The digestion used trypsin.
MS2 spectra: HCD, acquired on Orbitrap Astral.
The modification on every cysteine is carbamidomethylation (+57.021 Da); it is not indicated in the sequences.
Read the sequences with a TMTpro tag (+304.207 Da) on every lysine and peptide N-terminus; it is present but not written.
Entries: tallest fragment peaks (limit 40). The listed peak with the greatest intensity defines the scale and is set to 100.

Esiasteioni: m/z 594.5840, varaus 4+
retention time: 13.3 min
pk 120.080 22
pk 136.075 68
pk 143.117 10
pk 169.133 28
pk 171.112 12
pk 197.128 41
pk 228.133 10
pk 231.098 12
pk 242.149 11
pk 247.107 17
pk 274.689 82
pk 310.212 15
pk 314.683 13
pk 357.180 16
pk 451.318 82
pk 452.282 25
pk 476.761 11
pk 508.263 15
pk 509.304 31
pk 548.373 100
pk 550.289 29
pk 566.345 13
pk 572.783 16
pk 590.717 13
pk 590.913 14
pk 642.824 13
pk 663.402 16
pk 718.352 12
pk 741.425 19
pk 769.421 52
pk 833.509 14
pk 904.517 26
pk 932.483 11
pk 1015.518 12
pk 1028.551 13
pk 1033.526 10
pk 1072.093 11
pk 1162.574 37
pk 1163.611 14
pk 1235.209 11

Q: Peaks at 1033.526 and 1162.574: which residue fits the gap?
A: Difference 129.048, in line with glutamate (E) (residue mass 129.043).

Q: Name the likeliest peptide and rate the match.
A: FGPYYTEPVIAGLDPK
Certainty: 99%

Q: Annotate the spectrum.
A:
m/z 451.318: y1
m/z 548.373: y2
m/z 274.689: y2++
m/z 663.402: y3
m/z 833.509: y5
m/z 452.282: b1
m/z 509.304: b2
m/z 769.421: b4
m/z 932.483: b5
m/z 1033.526: b6
m/z 1162.574: b7
m/z 1015.518: b6-H2O
m/z 741.425: a4
m/z 143.117: internal-GL-CO
m/z 169.133: internal-PV-CO
m/z 171.112: internal-GL
m/z 197.128: internal-PV
m/z 231.098: internal-TE
m/z 242.149: internal-IAG
m/z 310.212: internal-PVI
m/z 120.080: imm. F
m/z 136.075: imm. Y

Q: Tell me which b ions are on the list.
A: b1, b2, b4, b5, b6 and b7.

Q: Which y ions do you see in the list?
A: y1, y2, y3 and y5.

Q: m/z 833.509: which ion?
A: The m/z 833.509 peak is y5, meaning the last 5 residues (GLDPK), charge 1+.